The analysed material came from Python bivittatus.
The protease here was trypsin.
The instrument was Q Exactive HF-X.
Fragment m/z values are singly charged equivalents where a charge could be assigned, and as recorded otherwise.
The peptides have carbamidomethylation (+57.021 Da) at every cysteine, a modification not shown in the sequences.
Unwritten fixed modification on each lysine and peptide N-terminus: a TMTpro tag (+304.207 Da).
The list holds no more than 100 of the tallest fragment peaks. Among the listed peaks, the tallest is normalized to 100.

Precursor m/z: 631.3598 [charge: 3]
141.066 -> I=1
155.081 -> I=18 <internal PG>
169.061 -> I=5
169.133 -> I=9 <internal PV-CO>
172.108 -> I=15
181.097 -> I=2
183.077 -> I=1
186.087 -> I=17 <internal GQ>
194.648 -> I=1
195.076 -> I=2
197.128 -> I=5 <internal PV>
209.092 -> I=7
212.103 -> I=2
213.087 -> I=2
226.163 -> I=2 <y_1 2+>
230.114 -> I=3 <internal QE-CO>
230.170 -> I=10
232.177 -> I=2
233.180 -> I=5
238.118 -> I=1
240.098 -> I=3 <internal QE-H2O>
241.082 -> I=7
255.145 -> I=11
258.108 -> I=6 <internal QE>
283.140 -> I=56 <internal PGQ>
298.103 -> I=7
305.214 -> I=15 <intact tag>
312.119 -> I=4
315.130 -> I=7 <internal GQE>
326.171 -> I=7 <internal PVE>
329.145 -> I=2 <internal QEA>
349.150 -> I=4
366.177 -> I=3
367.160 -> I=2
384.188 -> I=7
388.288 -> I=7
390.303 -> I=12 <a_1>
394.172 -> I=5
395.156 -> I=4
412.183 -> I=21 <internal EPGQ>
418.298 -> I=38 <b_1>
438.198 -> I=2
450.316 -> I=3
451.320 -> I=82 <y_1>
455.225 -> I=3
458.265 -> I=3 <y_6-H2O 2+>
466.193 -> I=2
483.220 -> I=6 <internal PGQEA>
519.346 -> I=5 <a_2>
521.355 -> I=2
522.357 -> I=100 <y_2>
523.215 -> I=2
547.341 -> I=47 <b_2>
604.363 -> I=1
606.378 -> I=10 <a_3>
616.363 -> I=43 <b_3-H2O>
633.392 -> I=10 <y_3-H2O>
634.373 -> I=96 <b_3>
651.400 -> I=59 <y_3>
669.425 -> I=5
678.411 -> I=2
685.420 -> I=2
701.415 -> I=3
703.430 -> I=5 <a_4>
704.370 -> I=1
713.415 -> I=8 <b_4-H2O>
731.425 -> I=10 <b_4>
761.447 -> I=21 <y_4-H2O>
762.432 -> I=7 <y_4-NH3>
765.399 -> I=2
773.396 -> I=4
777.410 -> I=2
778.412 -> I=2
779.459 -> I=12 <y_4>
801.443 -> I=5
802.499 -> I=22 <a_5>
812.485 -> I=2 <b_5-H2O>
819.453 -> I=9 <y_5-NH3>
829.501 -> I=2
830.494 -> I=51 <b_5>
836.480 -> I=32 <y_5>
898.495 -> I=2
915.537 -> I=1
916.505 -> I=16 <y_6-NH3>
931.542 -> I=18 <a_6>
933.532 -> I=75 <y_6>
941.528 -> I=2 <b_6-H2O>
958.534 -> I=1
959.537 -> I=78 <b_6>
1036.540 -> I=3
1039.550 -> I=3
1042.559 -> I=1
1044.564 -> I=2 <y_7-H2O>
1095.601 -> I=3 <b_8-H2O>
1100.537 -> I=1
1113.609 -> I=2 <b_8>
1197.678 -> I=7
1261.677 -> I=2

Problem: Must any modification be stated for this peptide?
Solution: No, nothing to report.

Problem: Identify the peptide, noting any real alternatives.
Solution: LESPVEPGQEAK 99%

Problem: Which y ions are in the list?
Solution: y1, y2, y3, y4, y5 and y6.

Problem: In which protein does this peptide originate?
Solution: Protein-glutamine gamma-glutamyltransferase 2 (TGM2, A0A9F3QUC0), residues 577 to 588.